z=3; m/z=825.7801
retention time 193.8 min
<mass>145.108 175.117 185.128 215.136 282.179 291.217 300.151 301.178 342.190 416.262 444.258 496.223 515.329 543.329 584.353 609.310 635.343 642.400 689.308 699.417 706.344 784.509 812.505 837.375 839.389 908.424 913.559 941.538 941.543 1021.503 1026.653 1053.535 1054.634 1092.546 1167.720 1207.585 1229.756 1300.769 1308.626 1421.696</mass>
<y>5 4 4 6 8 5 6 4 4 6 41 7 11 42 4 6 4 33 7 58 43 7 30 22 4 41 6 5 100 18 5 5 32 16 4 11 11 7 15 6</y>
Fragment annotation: 175.117 [y1], 185.128 [int AL], 342.190 [int MPL], 416.262 [a3], 444.258 [b3], 543.329 [b4], 642.400 [b5], 689.308 [y6-NH3], 699.417 [b6], 706.344 [y6], 784.509 [a7], 812.505 [b7], 837.375 [y7], 908.424 [y8], 913.559 [a8], 941.543 [b8], 1021.503 [y9], 1054.634 [b9], 1092.546 [y10], 1167.720 [b10], 1207.585 [y11], 1308.626 [y12], 1421.696 [y13]
Sequence: (+144.10)-LGEVVGLEILTDALAMPLATC(+45.99)R [0.99]
Formula: C105[13C]3H187N26[15N]O32S3
Mass error: +4.7 ppm
Matched intensity: 84%
Backbone bonds with an ion: 15 of 21
Observed mass: 2474.318 Da
Residues the ladder does not order: L1-E3, P17-C21

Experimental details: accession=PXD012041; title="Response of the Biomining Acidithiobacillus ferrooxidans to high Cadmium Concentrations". Material from Acidithiobacillus ferrooxidans ATCC 53993 was analysed. Sample conditions: strain: ATCC 53993; material: cells; itraq mix: control (114), adapted to 100 mM CdSO4 (115), 60 min shock in 75 mM CdSO4 (116). Proteins were cut into peptides with trypsin. Mass spectrometer: TripleTOF 5600.